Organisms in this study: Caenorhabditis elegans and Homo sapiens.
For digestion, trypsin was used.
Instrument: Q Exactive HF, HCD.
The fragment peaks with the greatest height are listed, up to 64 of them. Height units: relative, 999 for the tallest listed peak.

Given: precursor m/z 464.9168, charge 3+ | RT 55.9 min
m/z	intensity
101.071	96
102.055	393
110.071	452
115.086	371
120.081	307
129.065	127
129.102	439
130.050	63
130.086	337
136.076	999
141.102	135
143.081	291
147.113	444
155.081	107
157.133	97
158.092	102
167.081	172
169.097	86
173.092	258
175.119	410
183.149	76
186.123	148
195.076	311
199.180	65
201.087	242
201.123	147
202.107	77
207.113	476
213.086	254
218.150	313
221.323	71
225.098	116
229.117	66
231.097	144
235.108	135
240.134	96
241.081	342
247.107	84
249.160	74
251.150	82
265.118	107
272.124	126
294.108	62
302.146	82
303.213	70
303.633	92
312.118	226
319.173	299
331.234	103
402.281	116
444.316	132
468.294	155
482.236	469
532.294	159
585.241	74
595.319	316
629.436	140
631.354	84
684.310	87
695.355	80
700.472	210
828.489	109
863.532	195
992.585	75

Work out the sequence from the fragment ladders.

With a charge of 3+, the precursor at m/z 464.9168 amounts to 1391.729 Da as a neutral molecule.

The y ions, taken from the C-terminus, build up from water plus a proton (19.018):
y1 147.113: +128.095 = K
y2 218.150: +71.037 = A
y3 331.234: +113.084 = L/I
y4 444.316: +113.082 = L/I
y5 629.436: +185.120 = K(+57.02)
y6 700.472: +71.036 = A
y7 863.532: +163.060 = Y
y8 992.585: +129.053 = E
Gap from the last y ion to MH+: 400.15 = a stretch of undetermined residues

So far the sequence reads <gap 400.15>EYAK(+57.02)LLAK, with masses in place of the unread parts. Read L as L or I.

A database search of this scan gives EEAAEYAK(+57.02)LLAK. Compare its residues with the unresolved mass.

400.15 Da is EEAA, whose residues add up to 400.159.
The whole peptide comes to 1391.730 Da, against 1391.729 measured.

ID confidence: 90%
Ion assignments:
102.055	a1
129.102	y1-H2O
130.086	y1-NH3
136.076	imm Y
147.113	y1
201.123	y2-NH3
218.150	y2
231.097	a2
241.081	b2-H2O
272.124	internal EAA
312.118	b3-H2O
331.234	y3
444.316	y4
629.436	y5
700.472	y6
863.532	y7
992.585	y8